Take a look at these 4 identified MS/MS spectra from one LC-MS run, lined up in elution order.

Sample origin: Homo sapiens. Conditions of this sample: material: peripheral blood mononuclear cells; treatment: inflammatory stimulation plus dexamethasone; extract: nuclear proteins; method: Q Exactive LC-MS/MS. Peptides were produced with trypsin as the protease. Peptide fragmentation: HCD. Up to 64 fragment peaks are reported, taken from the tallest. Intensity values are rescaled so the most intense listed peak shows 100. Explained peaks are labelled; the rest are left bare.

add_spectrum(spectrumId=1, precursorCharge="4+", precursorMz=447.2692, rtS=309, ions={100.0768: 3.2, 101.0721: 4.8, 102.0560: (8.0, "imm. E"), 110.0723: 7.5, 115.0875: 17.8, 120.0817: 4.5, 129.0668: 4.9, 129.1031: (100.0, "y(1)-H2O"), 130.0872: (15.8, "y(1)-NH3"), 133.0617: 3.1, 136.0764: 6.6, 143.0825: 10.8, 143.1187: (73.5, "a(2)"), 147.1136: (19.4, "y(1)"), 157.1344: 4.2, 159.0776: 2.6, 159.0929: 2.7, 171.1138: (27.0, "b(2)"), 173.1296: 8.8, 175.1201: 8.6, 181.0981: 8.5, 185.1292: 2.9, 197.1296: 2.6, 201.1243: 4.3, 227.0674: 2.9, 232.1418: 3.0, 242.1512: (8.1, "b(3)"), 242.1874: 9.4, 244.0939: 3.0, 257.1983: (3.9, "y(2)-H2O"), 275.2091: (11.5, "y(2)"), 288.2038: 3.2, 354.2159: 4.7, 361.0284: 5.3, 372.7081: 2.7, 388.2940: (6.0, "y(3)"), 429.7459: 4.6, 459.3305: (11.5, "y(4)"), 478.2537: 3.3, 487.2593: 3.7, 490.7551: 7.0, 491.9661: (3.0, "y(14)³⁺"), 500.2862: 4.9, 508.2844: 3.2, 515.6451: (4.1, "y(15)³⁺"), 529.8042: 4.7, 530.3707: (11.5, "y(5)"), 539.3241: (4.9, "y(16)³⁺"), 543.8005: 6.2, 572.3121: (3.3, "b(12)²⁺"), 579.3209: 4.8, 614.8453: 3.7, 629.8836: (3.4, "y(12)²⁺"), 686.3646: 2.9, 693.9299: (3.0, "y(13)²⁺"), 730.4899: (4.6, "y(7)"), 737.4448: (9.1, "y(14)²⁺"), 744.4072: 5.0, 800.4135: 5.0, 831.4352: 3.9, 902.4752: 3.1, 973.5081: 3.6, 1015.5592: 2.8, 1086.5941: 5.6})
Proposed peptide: AVAASKERSGVSLAALKK (confidence 99%)
Modified residues: none; Formula: C77H140N24O24; Precursor error: +0.3 ppm

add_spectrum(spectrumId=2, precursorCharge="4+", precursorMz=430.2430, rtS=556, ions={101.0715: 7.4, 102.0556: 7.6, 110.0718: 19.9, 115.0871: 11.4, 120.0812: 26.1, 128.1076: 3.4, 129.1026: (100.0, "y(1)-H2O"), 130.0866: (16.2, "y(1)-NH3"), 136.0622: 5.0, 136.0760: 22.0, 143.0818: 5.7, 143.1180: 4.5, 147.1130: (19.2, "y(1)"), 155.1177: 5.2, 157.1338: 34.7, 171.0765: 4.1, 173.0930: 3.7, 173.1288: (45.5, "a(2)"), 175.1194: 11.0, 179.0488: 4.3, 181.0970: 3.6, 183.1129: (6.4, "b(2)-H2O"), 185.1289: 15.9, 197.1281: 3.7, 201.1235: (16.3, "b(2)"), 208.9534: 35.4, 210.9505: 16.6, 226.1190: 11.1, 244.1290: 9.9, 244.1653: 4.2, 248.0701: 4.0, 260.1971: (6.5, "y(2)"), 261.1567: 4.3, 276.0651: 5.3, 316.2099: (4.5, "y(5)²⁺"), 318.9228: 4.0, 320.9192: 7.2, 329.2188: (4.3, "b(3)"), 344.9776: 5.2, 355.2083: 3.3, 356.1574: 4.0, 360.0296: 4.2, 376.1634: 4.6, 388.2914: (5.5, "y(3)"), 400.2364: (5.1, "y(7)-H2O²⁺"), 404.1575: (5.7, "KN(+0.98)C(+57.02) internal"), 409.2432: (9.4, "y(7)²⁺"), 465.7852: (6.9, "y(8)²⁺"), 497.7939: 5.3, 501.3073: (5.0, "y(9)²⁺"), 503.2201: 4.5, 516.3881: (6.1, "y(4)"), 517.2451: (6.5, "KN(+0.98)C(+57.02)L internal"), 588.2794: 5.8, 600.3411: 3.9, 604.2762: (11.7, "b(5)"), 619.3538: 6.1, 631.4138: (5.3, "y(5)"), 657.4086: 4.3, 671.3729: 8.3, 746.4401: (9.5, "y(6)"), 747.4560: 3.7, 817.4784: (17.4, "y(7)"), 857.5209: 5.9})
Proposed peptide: TVKN(+0.98)C(+57.02)LALADDKKLK (confidence 99%)
Modified residues: deamidation on N4 and carbamidomethylation on C5; Formula: C74H132N20O24S; Precursor error: -0.9 ppm

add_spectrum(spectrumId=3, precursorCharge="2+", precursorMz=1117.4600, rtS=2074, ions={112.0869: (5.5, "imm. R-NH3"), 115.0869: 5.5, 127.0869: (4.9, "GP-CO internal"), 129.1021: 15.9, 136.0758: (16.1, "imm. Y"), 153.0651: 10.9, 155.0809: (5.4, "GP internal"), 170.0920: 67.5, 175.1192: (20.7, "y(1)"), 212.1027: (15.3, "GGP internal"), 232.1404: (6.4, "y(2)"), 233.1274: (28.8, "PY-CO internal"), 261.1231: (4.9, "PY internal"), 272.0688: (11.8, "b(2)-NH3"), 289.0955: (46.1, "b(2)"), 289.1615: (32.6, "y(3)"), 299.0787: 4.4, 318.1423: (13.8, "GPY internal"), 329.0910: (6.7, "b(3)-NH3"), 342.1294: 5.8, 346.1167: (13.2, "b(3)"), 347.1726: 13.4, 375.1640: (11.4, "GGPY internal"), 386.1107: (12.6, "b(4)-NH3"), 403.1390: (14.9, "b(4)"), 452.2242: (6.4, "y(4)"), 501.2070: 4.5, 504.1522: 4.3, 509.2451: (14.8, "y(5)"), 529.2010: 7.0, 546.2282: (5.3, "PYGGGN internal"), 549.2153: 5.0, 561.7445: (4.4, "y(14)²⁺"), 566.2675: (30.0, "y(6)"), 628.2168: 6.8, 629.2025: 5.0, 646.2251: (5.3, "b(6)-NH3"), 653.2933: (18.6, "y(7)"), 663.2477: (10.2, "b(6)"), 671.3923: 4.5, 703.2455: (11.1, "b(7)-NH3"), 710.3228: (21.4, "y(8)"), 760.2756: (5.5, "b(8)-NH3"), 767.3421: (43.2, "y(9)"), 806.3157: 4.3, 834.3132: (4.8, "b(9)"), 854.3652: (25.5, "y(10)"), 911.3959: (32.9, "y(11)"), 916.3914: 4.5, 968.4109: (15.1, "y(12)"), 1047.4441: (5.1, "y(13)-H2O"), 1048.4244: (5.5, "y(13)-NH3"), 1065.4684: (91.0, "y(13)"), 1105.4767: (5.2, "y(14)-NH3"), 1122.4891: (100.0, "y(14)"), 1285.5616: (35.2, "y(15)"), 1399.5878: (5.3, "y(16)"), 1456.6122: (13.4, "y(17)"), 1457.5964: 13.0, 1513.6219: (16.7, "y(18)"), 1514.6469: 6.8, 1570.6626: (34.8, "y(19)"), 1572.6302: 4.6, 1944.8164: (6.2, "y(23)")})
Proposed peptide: (+43.01)-NMGGPYGGGNYGPGGSGGSGGYGGR with an M+1 precursor (confidence 90%)
Modified residues: carbamylation on the N-terminus; Formula: C91H129N31O34S

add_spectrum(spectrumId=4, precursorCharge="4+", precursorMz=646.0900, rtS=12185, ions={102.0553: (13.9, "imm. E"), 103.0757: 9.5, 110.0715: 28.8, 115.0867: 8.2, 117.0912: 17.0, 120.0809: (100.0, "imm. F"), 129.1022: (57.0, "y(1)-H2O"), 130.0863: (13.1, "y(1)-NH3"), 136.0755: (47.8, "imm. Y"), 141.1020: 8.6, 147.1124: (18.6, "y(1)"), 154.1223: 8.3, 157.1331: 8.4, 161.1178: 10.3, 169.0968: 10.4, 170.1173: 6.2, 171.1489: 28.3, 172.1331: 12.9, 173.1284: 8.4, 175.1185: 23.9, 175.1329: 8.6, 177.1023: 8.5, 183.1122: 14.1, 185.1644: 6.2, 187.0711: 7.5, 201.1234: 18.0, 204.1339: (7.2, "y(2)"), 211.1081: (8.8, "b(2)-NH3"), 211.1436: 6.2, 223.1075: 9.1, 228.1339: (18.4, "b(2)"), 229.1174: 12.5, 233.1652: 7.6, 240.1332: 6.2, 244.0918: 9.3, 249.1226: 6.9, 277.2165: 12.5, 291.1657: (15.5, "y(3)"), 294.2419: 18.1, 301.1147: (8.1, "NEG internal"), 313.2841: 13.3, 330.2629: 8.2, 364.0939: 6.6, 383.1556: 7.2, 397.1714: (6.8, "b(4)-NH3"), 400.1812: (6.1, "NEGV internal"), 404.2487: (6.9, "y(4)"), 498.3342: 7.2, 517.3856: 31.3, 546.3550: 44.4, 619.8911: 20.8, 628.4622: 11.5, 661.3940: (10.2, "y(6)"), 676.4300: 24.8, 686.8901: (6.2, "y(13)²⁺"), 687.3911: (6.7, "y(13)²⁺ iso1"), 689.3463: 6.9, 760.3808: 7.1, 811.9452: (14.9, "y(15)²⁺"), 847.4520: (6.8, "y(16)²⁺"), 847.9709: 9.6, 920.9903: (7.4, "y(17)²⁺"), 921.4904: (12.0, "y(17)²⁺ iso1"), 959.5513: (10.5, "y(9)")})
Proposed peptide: LNEGVVEFASYGDLKNAIEKLSGK (confidence 90%)
Modified residues: none; Formula: C115H185N29O38; Precursor error: -4.9 ppm